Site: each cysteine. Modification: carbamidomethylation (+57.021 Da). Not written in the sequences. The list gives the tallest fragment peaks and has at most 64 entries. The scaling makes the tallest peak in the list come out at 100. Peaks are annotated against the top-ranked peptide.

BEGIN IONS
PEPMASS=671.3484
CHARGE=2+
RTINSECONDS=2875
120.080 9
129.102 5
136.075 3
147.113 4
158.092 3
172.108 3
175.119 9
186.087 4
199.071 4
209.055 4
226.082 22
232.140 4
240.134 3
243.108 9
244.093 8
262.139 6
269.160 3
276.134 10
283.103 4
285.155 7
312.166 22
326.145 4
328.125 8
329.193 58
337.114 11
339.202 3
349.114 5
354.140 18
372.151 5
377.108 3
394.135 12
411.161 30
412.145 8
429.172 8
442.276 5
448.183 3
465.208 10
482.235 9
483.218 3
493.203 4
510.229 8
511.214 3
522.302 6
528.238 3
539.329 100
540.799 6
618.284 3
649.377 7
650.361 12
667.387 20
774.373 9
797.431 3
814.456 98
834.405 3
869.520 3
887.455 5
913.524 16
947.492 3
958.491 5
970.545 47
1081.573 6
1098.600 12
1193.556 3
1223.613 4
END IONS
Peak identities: y1 = 175.119; y2 = 232.140; y3 = 329.193; y4 = 442.276; y5 = 539.329; y6 = 667.387; y7 = 814.456; y8 = 913.524; y9 = 970.545; y10 = 1098.600; b2 = 244.093; b3 = 372.151; b4 = 429.172; b5 = 528.238; y1-NH3 = 158.092; y3-NH3 = 312.166; y5-NH3 = 522.302; y6-NH3 = 650.361; y7-NH3 = 797.431; y10-NH3 = 1081.573; b2-H2O = 226.082; b3-H2O = 354.140; b4-H2O = 411.161; b4-NH3 = 412.145; b5-H2O = 510.229; b5-NH3 = 511.214; int. QG = 186.087; int. NQ = 243.108; int. FQ = 276.134; int. QGV = 285.155; int. QPL = 339.202; Imm-F = 120.080
Rank 1: ENQGVFQPLPGR 99%
Mods: none
Chemical formula: C59H92N18O18
Bond coverage: 10 of 11
Protein's organism: Homo sapiens
Measured neutral mass: 1340.682 Da
Residues whose order the peaks leave open: E1-N2

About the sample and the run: Sample species: Homo sapiens. Recorded for this sample: clinical group: histologically normal; time: adult; material: B cells; extract: basic reversed-phase peptide fractionation; method: basic reversed-phase fractionation, LTQ Orbitrap Elite; fraction: 08. Fragmented by HCD.